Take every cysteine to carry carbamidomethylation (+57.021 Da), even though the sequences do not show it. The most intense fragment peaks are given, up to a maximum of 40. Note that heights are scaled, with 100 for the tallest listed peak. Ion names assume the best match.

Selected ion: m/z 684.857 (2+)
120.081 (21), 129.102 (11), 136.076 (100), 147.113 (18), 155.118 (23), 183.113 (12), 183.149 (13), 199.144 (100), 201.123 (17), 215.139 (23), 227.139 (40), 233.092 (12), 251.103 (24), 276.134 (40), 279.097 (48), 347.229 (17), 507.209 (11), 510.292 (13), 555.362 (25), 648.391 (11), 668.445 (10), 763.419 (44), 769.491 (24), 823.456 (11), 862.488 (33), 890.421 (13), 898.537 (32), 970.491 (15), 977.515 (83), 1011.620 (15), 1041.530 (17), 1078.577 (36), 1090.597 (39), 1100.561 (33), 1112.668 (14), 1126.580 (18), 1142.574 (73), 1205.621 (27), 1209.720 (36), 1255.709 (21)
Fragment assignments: 147.113 (y1 +K) | 347.229 (y3 +SL) | 510.292 (y4 +Y) | 823.456 (y7 +DVV) | 970.491 (y8 +M[Oxidation]) | 1041.530 (y9 +A) | 1142.574 (y10 +T) | 227.139 (b2 +[Delta:H(2)C(2)]-TV) | 129.102 (y1-H2O) | 1078.577 (y10-CH4SO) | 199.144 (a2) | 136.076 (imm. Y)
Best match: [Delta:H(2)C(2)]-TVTAM[Oxidation]DVVYSLK (55%); or other (45%)
Measured neutral mass: 1367.699 Da

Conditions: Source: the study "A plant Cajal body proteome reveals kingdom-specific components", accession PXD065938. The sample material stems from Nicotiana benthamiana. Sample details: material: leaf nuclear fractions and isolated Cajal bodies; extract: fluorescence-activated sorted nuclei and particles, crosslink reversed; method: label-free, Orbitrap Exploris 480, top20 HCD; pooled peak list. Cleavage enzyme: trypsin. Where isotope peaks gave a fragment's charge, it was converted to its singly charged m/z.